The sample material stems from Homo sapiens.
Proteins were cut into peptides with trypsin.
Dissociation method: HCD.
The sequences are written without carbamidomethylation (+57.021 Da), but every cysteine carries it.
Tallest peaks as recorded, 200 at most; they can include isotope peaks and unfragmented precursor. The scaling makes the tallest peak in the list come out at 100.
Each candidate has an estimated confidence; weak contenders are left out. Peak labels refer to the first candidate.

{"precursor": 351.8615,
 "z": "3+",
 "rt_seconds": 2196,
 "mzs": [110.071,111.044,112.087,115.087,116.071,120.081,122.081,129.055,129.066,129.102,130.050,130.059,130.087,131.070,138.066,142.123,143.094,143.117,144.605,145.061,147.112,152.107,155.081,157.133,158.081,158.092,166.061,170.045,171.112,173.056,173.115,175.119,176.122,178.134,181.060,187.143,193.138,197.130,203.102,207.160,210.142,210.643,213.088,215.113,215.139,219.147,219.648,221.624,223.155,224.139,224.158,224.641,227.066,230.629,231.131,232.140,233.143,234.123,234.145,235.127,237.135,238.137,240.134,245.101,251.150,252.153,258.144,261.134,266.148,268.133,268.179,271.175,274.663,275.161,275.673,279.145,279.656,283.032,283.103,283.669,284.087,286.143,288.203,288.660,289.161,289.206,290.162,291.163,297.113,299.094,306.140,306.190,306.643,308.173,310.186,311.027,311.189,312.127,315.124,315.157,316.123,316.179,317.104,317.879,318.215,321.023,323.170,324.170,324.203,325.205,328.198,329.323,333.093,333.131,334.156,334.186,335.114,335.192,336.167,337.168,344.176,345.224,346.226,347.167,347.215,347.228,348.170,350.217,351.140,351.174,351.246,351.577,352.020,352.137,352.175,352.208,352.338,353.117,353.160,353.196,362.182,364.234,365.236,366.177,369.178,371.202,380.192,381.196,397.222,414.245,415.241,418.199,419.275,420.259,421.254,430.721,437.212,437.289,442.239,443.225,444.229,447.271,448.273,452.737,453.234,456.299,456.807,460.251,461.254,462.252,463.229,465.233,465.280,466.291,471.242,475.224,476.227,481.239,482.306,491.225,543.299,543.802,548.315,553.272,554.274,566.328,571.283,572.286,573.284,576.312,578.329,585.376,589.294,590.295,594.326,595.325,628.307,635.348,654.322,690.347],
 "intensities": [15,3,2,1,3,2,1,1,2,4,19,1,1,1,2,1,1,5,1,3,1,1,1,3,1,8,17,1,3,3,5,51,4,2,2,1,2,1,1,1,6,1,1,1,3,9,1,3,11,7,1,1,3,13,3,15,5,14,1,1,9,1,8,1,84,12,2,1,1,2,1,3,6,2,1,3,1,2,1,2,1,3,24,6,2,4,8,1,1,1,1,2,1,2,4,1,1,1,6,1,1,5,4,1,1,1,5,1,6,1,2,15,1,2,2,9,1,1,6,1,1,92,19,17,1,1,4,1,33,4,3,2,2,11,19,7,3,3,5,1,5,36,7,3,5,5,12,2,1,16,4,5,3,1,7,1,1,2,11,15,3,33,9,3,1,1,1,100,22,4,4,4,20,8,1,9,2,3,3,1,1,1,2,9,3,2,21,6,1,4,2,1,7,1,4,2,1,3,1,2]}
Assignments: 175.119 y1; 288.203 y2; 144.605 y2^2; 345.224 y3; 173.115 y3^2; 460.251 y4; 230.629 y4^2; 589.294 y5; 690.347 y6; 251.150 b2; 364.234 b3; 465.280 b4; 594.326 b5; 158.092 y1-17; 271.175 y2-17; 328.198 y3-17; 442.239 y4-18; 443.225 y4-17; 571.283 y5-18; 286.143 y5-18^2; 447.271 b4-18; 224.139 b4-18^2; 576.312 b5-18; 288.660 b5-18^2; 223.155 a2; 437.289 a4; 566.328 a5; 143.117 GI-28 internal; 145.061 N(deam)G-28 internal; 171.112 GI internal; 173.056 N(deam)G internal; 187.143 LT-28 internal; 197.130 LT-18 internal; 215.139 LT internal; 481.239 HLTE internal; 110.071 imm H; 112.087 imm R-17; 176.122 y1 isotope; 224.158 a2 isotope; 224.641 b4-18^2 isotope; 231.131 y4^2 isotope; 252.153 b2 isotope; 289.161 b5-18^2 isotope; 289.206 y2 isotope; 346.226 y3 isotope; 347.228 y3 2nd isotope; 365.236 b3 isotope; 444.229 y4-17 isotope; 448.273 b4-18 isotope; 461.254 y4 isotope; 572.286 y5-18 isotope; 590.295 y5 isotope; 595.325 b5 isotope
Shortlist: {"IHLTEN(deam)GIR": "99%"}
Modified residues: deamidation on N6 | Precursor mass error: +1.1 ppm | Protein match: Leucine--tRNA ligase, cytoplasmic (LARS1, Q9P2J5) | Protein's organism: Homo sapiens